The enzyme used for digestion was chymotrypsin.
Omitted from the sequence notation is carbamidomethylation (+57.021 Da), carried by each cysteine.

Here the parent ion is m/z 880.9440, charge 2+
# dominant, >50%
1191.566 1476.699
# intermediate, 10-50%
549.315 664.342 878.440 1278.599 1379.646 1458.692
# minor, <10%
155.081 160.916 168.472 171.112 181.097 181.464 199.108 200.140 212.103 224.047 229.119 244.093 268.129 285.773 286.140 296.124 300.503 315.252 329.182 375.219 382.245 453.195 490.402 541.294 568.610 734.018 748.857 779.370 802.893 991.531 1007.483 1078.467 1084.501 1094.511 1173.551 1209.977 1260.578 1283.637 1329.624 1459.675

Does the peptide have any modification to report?
No modification to report.

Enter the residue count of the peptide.
Length: 16 residues.

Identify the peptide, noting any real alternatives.
1. GVKPTSPSEVDDRNLF (prob. 0.99)

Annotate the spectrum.
- internal PT-CO, 171.112
- internal PT-H2O, 181.097
- internal PT, 199.108
- internal EV, 229.119
- internal PTS-H2O, 268.129
- internal PTS, 286.140
- b4, 382.245
- y4, 549.315
- y5, 664.342
- y6, 779.370
- y14++, 802.893
- y7, 878.440
- y8, 1007.483
- y9, 1094.511
- y10-H2O, 1173.551
- y10, 1191.566
- y11-H2O, 1260.578
- y11, 1278.599
- y12, 1379.646
- y13-H2O, 1458.692
- y13-NH3, 1459.675
- y13, 1476.699

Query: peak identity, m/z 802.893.
Peak at m/z 802.893, assigned y14++: the last 14 residues (KPTSPSEVDDRNLF), charge 2+.